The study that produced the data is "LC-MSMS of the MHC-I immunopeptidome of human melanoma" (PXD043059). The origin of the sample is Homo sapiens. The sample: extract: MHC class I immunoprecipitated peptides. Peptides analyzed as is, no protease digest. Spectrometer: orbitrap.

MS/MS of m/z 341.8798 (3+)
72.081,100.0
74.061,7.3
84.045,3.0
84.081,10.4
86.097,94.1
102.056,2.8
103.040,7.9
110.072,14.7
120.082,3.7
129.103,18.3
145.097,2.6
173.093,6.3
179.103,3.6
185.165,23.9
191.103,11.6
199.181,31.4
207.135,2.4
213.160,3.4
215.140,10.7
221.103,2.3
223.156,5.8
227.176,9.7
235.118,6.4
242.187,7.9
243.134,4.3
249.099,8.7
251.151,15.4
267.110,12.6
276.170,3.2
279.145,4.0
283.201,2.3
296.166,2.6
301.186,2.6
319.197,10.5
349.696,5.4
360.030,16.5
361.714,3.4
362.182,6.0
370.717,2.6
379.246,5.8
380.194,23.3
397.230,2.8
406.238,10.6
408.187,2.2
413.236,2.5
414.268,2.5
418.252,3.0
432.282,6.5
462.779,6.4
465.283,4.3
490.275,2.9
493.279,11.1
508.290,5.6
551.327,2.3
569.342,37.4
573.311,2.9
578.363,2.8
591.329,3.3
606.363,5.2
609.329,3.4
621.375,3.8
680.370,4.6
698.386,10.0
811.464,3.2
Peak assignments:
191.103  y(2) +TA
319.197  y(3) +K
432.282  y(4) +L
569.342  y(5) +H
698.386  y(6) +E
349.696  y(6)(2+)
811.464  y(7) +L
406.238  y(7)(2+)
462.779  y(8)(2+) +L
213.160  b(2) +VL
173.093  y(2)-H2O
301.186  y(3)-H2O
414.268  y(4)-H2O
551.327  y(5)-H2O
276.170  y(5)-H2O(2+)
680.370  y(6)-H2O
397.230  y(7)-H2O(2+)
185.165  a(2)
199.181  int LL-CO
215.140  int LE-CO
223.156  int HL-CO
227.176  int LL
242.187  int LK
243.134  int LE
249.099  int EH-H2O
251.151  int HL
267.110  int EH
362.182  int LEH-H2O
379.246  int HLK
380.194  int LEH
493.279  int LLEH
508.290  int EHLK
72.081  immonium V
74.061  immonium T
84.045  immonium E-H2O
84.081  immonium K-NH3
86.097  immonium L/I
102.056  immonium E
110.072  immonium H
Putative IDs:
1) VLLEHLKTA (very strong, 99%)
Mods: none
Backbone bonds with an ion: 7 of 8
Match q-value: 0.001
Protein match: Polynucleotide 5'-hydroxyl-kinase NOL9 (NOL9, Q5SY16)
Order not fixed by the main ion series: T8-A9